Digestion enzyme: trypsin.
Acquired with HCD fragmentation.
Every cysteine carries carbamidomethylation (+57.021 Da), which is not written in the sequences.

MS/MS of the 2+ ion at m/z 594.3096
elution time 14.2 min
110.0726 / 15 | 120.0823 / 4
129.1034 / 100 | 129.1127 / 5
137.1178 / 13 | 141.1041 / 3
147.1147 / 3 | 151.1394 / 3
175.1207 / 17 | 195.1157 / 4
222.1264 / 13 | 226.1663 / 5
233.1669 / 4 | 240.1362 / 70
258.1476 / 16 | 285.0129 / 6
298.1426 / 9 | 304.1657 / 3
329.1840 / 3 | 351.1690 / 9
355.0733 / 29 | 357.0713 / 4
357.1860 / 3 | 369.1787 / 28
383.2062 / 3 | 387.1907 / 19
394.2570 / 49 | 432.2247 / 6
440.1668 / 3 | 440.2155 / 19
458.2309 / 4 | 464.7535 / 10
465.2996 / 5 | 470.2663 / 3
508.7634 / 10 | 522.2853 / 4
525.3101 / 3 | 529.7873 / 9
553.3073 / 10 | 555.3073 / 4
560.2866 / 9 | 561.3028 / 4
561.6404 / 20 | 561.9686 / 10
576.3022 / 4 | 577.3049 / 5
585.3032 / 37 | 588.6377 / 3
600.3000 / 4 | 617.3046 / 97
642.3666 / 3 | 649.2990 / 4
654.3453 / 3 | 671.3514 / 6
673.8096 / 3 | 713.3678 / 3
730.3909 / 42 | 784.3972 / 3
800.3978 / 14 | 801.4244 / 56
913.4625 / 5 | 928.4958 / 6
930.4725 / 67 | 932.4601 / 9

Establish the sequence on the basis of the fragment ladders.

Precursor m/z 594.3096, charge 2+, neutral mass 1186.605 Da.

y ladder as read from the C-terminus, with water plus a proton (19.018) as the base:
y1 175.1207: +156.1029 = R
y2 304.1657: +129.0450 = E
y3 432.2247: +128.0590 = Q
y4 560.2866: +128.0619 = Q
y5 617.3046: +57.0180 = G
y6 730.3909: +113.0863 = L/I
y7 801.4244: +71.0335 = A
y8 930.4725: +129.0481 = E
Going from the last y ion to the whole peptide (MH+): 257.14 = tentatively E + K, or R + T, order unknown

b series, N-terminal residue first, counted from a proton (1.007):
b2 258.1476: +257.1403 = tentatively E + K, or R + T, order unknown
b3 387.1907: +129.0431 = E
b4 458.2309: +71.0402 = A

Combined: [257.1403]EALGQQER. These steps give only the mass of each gap. L stands for leucine or isoleucine, which have the same mass.

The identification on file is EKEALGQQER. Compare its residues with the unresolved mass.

EK accounts for the 257.1403 gap (calc. 257.138).
Peptide mass: 1186.594 Da (calculated).

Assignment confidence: very strong
Ions assigned:
mz,ion
175.1207,y1
304.1657,y2
432.2247,y3
560.2866,y4
617.3046,y5
730.3909,y6
801.4244,y7
930.4725,y8
529.7873,y9²⁺
258.1476,b2
387.1907,b3
458.2309,b4
713.3678,y6-NH3
357.1860,y6-NH3²⁺
784.3972,y7-NH3
240.1362,b2-H2O
369.1787,b3-H2O
440.2155,b4-H2O
553.3073,b5-H2O
585.3032,precursor-H2O²⁺
329.1840,internal KEA